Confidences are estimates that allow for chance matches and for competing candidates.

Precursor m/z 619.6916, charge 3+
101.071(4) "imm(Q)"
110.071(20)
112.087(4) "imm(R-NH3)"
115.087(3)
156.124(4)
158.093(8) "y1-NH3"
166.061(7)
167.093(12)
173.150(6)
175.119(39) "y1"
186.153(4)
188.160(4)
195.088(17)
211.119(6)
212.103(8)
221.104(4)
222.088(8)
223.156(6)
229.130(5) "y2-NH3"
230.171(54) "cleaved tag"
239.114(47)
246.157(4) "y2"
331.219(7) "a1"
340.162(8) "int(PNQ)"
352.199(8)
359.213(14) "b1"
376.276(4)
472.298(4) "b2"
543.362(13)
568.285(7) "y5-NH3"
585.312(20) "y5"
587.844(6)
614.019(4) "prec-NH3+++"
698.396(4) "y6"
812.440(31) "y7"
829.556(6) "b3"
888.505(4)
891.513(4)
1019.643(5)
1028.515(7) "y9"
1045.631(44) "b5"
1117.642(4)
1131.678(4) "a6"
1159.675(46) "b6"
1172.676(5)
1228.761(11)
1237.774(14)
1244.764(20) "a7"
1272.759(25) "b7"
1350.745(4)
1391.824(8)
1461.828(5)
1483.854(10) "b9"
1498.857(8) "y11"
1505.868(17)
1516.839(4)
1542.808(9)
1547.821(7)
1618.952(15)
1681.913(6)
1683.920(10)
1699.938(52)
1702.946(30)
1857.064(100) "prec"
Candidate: [TMT6plex]-ELK[TMT6plex]TDNLPNQAR (confidence 99%)
Modified residues: a TMT 6/10/11-plex tag on the N-terminus and a TMT 6/10/11-plex tag on K3
Calculated mass: 1856.0522 Da
Precursor error: +0.4 ppm
Explained intensity: 55%
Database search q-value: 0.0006
From protein: Polypyrimidine tract-binding protein 3 (PTBP3, O95758)
Measured neutral mass: 1856.053 Da

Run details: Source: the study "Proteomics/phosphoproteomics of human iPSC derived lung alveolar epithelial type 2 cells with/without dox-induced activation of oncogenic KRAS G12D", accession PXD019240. Taxon: Homo sapiens. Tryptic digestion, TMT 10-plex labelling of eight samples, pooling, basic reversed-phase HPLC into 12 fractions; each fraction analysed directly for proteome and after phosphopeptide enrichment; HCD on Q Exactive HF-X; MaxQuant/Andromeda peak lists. Sample conditions: strain: iPSC line with NKX2-1 GFP and SFTPC tdTomato reporters; material: iPSC-derived alveolar epithelial type 2 cells; genotype: doxycycline-inducible KRAS G12D in AAVS1; extract: whole proteome; tmt mix: doxycycline vs vehicle. Peptides were generated by digestion with trypsin. For these measurements the instrument was Q Exactive HF-X. Processing: isotope clusters collapsed and converted to charge 1; other peaks left as measured.